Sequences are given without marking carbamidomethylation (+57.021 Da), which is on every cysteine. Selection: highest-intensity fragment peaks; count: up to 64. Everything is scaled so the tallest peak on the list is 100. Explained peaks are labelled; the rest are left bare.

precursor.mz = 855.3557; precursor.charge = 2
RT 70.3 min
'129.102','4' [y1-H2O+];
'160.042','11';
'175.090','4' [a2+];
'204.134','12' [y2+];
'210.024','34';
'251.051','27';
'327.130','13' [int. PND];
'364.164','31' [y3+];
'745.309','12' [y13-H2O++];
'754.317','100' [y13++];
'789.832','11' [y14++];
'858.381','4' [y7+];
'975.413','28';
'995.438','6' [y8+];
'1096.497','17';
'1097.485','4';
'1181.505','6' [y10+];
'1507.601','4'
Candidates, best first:
#1 MAPNDGEHTYMVCGK (prob. 99%)
Modifications: only the fixed ones; Elemental formula: C70H108N20O24S3; Mass error: -2.3 ppm; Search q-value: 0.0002; Protein: Carboxynorspermidine/carboxyspermidine decarboxylase (nspC, Q88IS0); Location: 279-293; Neutral mass: 1708.697 Da

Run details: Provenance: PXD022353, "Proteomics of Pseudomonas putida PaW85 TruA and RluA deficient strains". The sample comes from Pseudomonas putida KT2440. The sample: strain: PaW85 (KT2440 isogenic); material: whole cells; genotype: rluA deletion; medium: M9 glucose + casamino acids; time: mid-log phase. The digestion used trypsin. Source instrument: LTQ Orbitrap XL.